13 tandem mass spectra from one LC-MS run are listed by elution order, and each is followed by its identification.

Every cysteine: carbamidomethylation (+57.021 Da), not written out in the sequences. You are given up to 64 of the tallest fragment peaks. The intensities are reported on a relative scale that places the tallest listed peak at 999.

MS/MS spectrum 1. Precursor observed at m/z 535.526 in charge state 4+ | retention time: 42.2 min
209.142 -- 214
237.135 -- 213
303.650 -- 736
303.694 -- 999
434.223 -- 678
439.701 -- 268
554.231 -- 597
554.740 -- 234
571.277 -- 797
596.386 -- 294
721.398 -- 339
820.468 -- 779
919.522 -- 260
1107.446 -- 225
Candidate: KHGIEGVVVIGGDGSYHGAMR, probability 0.90
Ions assigned: 434.223 -> y4 | 571.277 -> y5 | 439.701 -> y8++ | 1107.446 -> y11 | 554.231 -> y11++ | 721.398 -> b7 | 820.468 -> b8 | 919.522 -> b9

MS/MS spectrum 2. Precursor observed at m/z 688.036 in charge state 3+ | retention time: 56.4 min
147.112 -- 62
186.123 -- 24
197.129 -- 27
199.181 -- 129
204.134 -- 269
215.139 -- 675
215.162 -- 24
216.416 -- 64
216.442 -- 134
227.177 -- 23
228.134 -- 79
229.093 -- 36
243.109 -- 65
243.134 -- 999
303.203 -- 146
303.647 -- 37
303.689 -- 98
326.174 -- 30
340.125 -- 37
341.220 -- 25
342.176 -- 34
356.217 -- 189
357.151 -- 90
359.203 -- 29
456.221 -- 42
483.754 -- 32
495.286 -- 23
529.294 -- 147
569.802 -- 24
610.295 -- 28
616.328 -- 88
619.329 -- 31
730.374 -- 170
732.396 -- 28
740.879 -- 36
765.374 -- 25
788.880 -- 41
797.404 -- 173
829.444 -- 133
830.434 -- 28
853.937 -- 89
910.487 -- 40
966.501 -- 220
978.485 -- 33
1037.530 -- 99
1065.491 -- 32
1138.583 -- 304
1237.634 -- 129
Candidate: LEIINNQVTAHVNSPEVGK, probability 0.99
Ions assigned: 147.112 -> y1 | 204.134 -> y2 | 303.203 -> y3 | 529.294 -> y5 | 616.328 -> y6 | 730.374 -> y7 | 829.444 -> y8 | 966.501 -> y9 | 483.754 -> y9++ | 1037.530 -> y10 | 1138.583 -> y11 | 569.802 -> y11++ | 1237.634 -> y12 | 619.329 -> y12++ | 797.404 -> y15++ | 853.937 -> y16++ | 910.487 -> y17++ | 243.134 -> b2 | 356.217 -> b3 | 186.123 -> y2-H2O | 788.880 -> y15-NH3++ | 215.139 -> a2 | 199.181 -> internal-II-CO | 227.177 -> internal-II | 228.134 -> internal-IN | 229.093 -> internal-NN | 243.109 -> internal-NQ | 341.220 -> internal-IIN | 342.176 -> internal-INN | 357.151 -> internal-NNQ | 456.221 -> internal-NNQV

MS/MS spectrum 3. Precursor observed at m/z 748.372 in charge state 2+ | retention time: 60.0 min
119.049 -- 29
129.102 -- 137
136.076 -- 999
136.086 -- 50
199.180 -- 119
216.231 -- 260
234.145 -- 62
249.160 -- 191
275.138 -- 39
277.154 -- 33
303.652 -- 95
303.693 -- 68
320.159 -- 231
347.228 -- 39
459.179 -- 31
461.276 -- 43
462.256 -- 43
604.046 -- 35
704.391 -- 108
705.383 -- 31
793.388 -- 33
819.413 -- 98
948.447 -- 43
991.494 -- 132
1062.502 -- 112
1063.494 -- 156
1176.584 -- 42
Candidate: GVYLNEDGSVNLSK via the M+1 peak, probability 0.90
Ions assigned: 234.145 -> y2 | 347.228 -> y3 | 461.276 -> y4 | 704.391 -> y7 | 819.413 -> y8 | 948.447 -> y9 | 1062.502 -> y10 | 320.159 -> b3 | 129.102 -> a2 | 249.160 -> internal-YL-CO | 277.154 -> internal-YL | 136.076 -> imm Y

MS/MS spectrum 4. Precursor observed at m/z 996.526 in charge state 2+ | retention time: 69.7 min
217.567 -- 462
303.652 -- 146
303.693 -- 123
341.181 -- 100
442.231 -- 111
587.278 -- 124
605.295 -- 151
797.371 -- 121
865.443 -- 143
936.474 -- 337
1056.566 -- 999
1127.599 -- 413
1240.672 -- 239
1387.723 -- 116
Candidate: TPDKYFLAPGSNIQEAIK, probability 0.90
Ions assigned: 1056.566 -> y10 | 1127.599 -> y11 | 1240.672 -> y12 | 442.231 -> b4 | 605.295 -> b5 | 865.443 -> b7 | 936.474 -> b8 | 587.278 -> b5-H2O | 341.181 -> internal-PDK

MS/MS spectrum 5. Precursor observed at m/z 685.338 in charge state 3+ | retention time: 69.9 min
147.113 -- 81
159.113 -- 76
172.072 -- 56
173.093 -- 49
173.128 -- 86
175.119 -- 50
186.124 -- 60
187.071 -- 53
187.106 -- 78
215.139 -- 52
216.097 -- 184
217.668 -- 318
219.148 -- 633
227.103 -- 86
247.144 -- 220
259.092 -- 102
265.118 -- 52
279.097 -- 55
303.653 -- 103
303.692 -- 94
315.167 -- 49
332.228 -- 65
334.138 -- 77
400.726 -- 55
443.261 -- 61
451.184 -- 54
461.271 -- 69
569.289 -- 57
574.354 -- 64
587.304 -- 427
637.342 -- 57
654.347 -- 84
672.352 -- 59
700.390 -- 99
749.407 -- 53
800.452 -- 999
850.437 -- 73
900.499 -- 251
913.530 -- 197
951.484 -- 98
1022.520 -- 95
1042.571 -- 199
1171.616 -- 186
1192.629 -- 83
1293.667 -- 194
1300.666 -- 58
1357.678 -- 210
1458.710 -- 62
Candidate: VFADYTGEEELPELEGKK, probability 0.99
Ions assigned: 147.113 -> y1 | 332.228 -> y3 | 461.271 -> y4 | 574.354 -> y5 | 800.452 -> y7 | 400.726 -> y7++ | 913.530 -> y8 | 1042.571 -> y9 | 1171.616 -> y10 | 1300.666 -> y11 | 1357.678 -> y12 | 1458.710 -> y13 | 247.144 -> b2 | 443.261 -> y4-H2O | 219.148 -> a2 | 186.124 -> internal-GK | 187.071 -> internal-AD | 227.103 -> internal-PE | 259.092 -> internal-EE | 265.118 -> internal-YT | 279.097 -> internal-DY | 315.167 -> internal-EGK | 334.138 -> internal-FAD | 451.184 -> internal-ADYT | 654.347 -> internal-PELEGK

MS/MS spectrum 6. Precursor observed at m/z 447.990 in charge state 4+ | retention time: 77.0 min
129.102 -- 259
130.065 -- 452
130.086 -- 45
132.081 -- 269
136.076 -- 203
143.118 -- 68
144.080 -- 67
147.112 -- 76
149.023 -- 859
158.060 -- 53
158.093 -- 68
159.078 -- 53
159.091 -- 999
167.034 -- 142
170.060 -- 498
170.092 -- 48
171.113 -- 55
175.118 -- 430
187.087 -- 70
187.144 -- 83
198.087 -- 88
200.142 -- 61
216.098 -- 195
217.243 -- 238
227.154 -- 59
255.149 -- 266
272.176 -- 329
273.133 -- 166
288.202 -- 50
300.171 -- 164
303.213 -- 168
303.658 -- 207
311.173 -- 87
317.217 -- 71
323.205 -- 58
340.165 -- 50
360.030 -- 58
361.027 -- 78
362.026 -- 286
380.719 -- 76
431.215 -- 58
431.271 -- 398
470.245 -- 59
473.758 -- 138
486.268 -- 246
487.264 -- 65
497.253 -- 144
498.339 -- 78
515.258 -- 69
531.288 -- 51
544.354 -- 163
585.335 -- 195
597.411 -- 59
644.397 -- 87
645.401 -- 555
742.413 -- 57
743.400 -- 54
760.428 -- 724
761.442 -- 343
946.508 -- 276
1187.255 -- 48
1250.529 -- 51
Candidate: WLGGTLTNWDTIQKR, probability 0.99
Ions assigned: 175.118 -> y1 | 303.213 -> y2 | 431.271 -> y3 | 544.354 -> y4 | 645.401 -> y5 | 323.205 -> y5++ | 760.428 -> y6 | 380.719 -> y6++ | 946.508 -> y7 | 473.758 -> y7++ | 300.171 -> b2 | 515.258 -> b5 | 158.093 -> y1-NH3 | 742.413 -> y6-H2O | 743.400 -> y6-NH3 | 497.253 -> b5-H2O | 272.176 -> a2 | 487.264 -> a5 | 143.118 -> internal-LG-CO | 159.078 -> internal-GT | 171.113 -> internal-LG | 198.087 -> internal-TN-H2O | 216.098 -> internal-TN | 159.091 -> imm W

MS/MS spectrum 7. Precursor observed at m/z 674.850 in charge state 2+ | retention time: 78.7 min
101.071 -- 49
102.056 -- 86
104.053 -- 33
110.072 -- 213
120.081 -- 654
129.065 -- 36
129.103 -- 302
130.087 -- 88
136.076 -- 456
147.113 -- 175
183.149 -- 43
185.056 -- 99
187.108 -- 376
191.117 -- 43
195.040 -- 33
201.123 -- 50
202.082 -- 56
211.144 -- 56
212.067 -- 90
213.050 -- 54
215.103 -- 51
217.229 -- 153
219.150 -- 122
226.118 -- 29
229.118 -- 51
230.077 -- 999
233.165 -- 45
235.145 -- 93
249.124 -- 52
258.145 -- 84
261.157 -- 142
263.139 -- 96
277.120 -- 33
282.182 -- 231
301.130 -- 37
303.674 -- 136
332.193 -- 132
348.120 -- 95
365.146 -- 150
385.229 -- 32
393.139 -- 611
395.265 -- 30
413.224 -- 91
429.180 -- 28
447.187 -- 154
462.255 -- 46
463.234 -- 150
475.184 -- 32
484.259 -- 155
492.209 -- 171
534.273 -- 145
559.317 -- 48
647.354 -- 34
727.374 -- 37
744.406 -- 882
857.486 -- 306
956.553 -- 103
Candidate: DNYVIPLAMANK, probability 0.99
Ions assigned: 147.113 -> y1 | 261.157 -> y2 | 332.193 -> y3 | 463.234 -> y4 | 534.273 -> y5 | 647.354 -> y6 | 744.406 -> y7 | 857.486 -> y8 | 956.553 -> y9 | 230.077 -> b2 | 393.139 -> b3 | 492.209 -> b4 | 129.103 -> y1-H2O | 130.087 -> y1-NH3 | 727.374 -> y7-NH3 | 212.067 -> b2-H2O | 213.050 -> b2-NH3 | 475.184 -> b4-NH3 | 202.082 -> a2 | 365.146 -> a3 | 183.149 -> internal-IP-CO | 211.144 -> internal-IP | 235.145 -> internal-YV-CO | 263.139 -> internal-YV | 282.182 -> internal-PLA | 395.265 -> internal-IPLA | 413.224 -> internal-PLAM | 484.259 -> internal-PLAMA | 104.053 -> imm M | 136.076 -> imm Y

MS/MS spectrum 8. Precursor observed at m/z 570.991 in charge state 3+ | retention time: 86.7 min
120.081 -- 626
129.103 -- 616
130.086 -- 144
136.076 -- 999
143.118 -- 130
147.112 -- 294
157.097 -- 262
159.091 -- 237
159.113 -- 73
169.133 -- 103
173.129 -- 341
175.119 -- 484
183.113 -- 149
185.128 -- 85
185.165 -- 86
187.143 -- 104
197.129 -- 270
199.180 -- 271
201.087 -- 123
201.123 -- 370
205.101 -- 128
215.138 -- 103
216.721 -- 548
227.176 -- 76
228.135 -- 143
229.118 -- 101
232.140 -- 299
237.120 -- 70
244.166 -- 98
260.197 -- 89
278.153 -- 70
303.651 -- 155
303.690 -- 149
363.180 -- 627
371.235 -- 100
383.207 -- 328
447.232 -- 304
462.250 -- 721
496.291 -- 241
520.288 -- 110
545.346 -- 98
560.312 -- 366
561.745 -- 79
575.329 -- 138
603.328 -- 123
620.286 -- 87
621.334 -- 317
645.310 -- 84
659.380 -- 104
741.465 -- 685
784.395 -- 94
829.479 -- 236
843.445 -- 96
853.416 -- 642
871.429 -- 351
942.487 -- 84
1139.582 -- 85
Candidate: RYSITYSVPVWLVK, probability 0.99
Ions assigned: 147.112 -> y1 | 545.346 -> y4 | 741.465 -> y6 | 371.235 -> y6++ | 520.288 -> b4 | 621.334 -> b5 | 784.395 -> b6 | 871.429 -> b7 | 129.103 -> y1-H2O | 130.086 -> y1-NH3 | 603.328 -> b5-H2O | 853.416 -> b7-H2O | 383.207 -> internal-PVW | 496.291 -> internal-PVWL | 136.076 -> imm Y | 159.091 -> imm W

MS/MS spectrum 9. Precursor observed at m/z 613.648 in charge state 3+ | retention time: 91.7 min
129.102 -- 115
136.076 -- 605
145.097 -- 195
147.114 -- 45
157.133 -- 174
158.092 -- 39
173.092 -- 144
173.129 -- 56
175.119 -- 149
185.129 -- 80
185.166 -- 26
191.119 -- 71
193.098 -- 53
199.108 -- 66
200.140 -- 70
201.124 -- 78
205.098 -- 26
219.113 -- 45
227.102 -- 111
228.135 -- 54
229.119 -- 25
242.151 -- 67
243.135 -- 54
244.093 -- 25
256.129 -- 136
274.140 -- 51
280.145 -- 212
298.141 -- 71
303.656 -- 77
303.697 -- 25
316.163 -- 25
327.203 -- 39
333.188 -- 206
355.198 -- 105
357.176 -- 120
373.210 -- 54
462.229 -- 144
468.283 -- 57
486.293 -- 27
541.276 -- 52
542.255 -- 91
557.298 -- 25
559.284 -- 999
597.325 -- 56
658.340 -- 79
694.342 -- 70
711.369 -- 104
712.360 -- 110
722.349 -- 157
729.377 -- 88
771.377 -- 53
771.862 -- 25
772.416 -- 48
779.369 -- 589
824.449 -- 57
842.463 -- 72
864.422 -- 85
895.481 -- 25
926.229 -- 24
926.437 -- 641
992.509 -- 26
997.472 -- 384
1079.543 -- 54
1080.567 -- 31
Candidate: TATVLENIAFGYPEASR, probability 0.99
Ions assigned: 175.119 -> y1 | 333.188 -> y3 | 462.229 -> y4 | 559.284 -> y5 | 280.145 -> y5++ | 722.349 -> y6 | 779.369 -> y7 | 926.437 -> y8 | 997.472 -> y9 | 173.092 -> b2 | 274.140 -> b3 | 373.210 -> b4 | 486.293 -> b5 | 729.377 -> b7 | 842.463 -> b8 | 158.092 -> y1-NH3 | 316.163 -> y3-NH3 | 541.276 -> y5-H2O | 542.255 -> y5-NH3 | 256.129 -> b3-H2O | 355.198 -> b4-H2O | 468.283 -> b5-H2O | 597.325 -> b6-H2O | 711.369 -> b7-H2O | 824.449 -> b8-H2O | 895.481 -> b9-H2O | 145.097 -> a2 | 157.133 -> internal-IA-CO | 173.129 -> internal-TV-CO | 185.129 -> internal-IA | 191.119 -> internal-AF-CO | 199.108 -> internal-PE-CO | 200.140 -> internal-NI-CO | 201.124 -> internal-TV | 205.098 -> internal-FG | 219.113 -> internal-AF | 227.102 -> internal-PE | 228.135 -> internal-NI | 243.135 -> internal-LE | 244.093 -> internal-EN | 298.141 -> internal-PEA | 357.176 -> internal-LEN | 136.076 -> imm Y

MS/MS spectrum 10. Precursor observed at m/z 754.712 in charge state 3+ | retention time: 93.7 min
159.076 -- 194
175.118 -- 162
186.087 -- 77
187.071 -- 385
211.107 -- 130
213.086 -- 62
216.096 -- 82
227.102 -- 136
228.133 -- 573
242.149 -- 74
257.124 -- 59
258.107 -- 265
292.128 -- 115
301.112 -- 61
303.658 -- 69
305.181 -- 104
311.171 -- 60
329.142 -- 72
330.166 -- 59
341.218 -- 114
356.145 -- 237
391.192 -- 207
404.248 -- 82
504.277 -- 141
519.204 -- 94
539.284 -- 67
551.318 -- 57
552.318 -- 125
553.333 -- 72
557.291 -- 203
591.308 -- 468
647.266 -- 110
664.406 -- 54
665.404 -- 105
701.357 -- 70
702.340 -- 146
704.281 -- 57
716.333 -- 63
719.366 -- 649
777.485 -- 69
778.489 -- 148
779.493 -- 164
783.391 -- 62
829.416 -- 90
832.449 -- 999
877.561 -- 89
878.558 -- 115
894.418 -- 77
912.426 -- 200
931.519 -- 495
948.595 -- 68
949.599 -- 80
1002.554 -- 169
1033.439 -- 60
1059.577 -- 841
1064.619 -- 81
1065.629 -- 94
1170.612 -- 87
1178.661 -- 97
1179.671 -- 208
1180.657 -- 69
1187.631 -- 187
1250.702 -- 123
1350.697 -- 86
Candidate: VQIDTPEEYQGAVIQSLSER, probability 0.99
Ions assigned: 175.118 -> y1 | 391.192 -> y3 | 504.277 -> y4 | 591.308 -> y5 | 719.366 -> y6 | 832.449 -> y7 | 931.519 -> y8 | 1002.554 -> y9 | 1059.577 -> y10 | 1187.631 -> y11 | 1350.697 -> y12 | 228.133 -> b2 | 341.218 -> b3 | 557.291 -> b5 | 783.391 -> b7 | 912.426 -> b8 | 701.357 -> y6-H2O | 702.340 -> y6-NH3 | 1170.612 -> y11-NH3 | 211.107 -> b2-NH3 | 539.284 -> b5-H2O | 894.418 -> b8-H2O | 186.087 -> internal-QG | 216.096 -> internal-QS | 227.102 -> internal-PE | 242.149 -> internal-QI | 257.124 -> internal-QGA | 292.128 -> internal-YQ | 330.166 -> internal-IDT | 356.145 -> internal-PEE | 519.204 -> internal-PEEY | 647.266 -> internal-PEEYQ

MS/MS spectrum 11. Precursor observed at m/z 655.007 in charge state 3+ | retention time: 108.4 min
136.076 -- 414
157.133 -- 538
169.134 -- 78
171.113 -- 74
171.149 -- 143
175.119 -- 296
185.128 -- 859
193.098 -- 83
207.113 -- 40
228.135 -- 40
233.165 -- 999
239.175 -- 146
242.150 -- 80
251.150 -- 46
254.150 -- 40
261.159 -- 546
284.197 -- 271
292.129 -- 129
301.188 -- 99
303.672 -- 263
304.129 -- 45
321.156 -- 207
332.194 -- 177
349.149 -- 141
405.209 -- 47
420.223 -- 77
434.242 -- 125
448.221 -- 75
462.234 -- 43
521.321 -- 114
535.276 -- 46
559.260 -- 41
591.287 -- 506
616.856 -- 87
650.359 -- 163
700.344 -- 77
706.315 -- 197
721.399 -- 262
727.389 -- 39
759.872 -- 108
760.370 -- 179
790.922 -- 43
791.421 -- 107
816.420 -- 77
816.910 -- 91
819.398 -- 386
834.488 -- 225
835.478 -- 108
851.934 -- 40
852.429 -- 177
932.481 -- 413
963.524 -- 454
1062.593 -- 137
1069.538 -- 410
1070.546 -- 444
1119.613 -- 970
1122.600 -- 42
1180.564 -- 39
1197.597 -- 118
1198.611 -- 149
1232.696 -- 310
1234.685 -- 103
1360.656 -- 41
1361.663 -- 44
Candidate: FLALGTYQHLLDWTER, probability 0.99
Ions assigned: 175.119 -> y1 | 405.209 -> y3 | 591.287 -> y4 | 706.315 -> y5 | 819.398 -> y6 | 932.481 -> y7 | 1069.538 -> y8 | 535.276 -> y8++ | 1197.597 -> y9 | 1360.656 -> y10 | 759.872 -> y12++ | 816.420 -> y13++ | 851.934 -> y14++ | 261.159 -> b2 | 332.194 -> b3 | 1180.564 -> y9-NH3 | 233.165 -> a2 | 242.150 -> internal-ALG | 136.076 -> imm Y | 760.370 -> y12++ 13C | 1070.546 -> y8 13C | 1361.663 -> y10 13C
Probably mixed in: IAVVGAGYIGVELAEAFKR, 3+, precursor 655.04. Ions: 185.128 -> b2 | 284.197 -> b3 | 521.321 -> y4 | 650.359 -> y5 | 721.399 -> y6 | 963.524 -> y8 | 1062.593 -> y9 | 1119.613 -> y10 | 1232.696 -> y11

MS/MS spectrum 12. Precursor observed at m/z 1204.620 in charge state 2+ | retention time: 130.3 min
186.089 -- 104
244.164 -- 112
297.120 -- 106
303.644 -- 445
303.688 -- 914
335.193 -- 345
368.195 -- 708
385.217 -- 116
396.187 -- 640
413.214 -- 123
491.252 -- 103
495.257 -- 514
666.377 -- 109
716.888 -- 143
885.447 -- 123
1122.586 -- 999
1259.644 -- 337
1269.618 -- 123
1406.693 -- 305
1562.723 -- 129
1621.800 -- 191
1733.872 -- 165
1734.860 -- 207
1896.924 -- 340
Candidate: QGAGVVYLDVFHPDIMAFLSTK, probability 0.90
Ions assigned: 335.193 -> y3 | 666.377 -> y6 | 1122.586 -> y10 | 1259.644 -> y11 | 1406.693 -> y12 | 1733.872 -> y15 | 1896.924 -> y16 | 186.089 -> b2 | 413.214 -> b5 | 297.120 -> b4-NH3 | 396.187 -> b5-NH3 | 495.257 -> b6-NH3 | 885.447 -> b9-H2O | 1269.618 -> b12-NH3 | 385.217 -> a5 | 491.252 -> internal-VYLD

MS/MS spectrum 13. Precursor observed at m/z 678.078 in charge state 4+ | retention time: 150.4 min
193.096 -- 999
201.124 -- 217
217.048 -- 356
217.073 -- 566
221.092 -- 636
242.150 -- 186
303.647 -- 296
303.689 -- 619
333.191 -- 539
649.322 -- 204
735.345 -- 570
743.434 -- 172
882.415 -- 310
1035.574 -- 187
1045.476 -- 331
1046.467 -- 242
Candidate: GYVTEVLANYEPSLQYFSEWWK, probability 0.90
Ions assigned: 333.191 -> y2 | 735.345 -> y5 | 882.415 -> y6 | 1045.476 -> y7 | 221.092 -> b2 | 649.322 -> b6 | 193.096 -> a2 | 201.124 -> internal-VT | 242.150 -> internal-LQ

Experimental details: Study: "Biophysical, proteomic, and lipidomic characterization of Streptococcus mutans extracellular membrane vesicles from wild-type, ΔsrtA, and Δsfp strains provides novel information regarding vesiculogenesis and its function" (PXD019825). The origin of the sample is Streptococcus mutans serotype C. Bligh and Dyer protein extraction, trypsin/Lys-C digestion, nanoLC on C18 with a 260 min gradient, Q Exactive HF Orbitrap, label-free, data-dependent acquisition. Sample details: material: cytoplasmic membrane; medium: Terleckyj defined medium; genotype: wild type. Proteolytic enzyme: trypsin. Acquisition was done on Q Exactive HF.